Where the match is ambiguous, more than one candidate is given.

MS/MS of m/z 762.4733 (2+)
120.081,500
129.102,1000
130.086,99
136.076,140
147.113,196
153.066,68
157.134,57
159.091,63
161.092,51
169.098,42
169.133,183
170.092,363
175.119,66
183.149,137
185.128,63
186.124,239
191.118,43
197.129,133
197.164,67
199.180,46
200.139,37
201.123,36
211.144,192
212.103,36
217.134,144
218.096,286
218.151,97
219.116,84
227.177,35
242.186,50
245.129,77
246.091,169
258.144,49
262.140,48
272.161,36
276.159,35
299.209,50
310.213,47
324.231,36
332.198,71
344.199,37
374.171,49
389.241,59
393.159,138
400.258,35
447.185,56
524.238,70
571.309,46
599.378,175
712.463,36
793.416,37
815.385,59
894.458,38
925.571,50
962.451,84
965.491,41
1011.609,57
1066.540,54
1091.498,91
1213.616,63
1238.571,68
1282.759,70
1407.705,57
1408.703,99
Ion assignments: {"y1-18": 129.10, "y1-17": 130.09, "y1": 147.11, "b2": 242.19, "y2-18": 258.14, "y2": 276.16, "y3": 389.24, "b4": 400.26, "y5": 599.38, "y6": 712.46, "b9": 925.57, "y9": 1011.61, "y12": 1282.76}
Putative IDs:
  KISAIADILPILEK [90%]
Formula: C71H126N16O20
Precursor error: -0.9 ppm
Matched intensity: 28%
Order taken from the database: K1-I2, S3-A4, A6-I8, P10-I11

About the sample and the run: The peptides result from digestion with trypsin. Spectra were acquired by HCD fragmentation; the instrument was Q Exactive HF.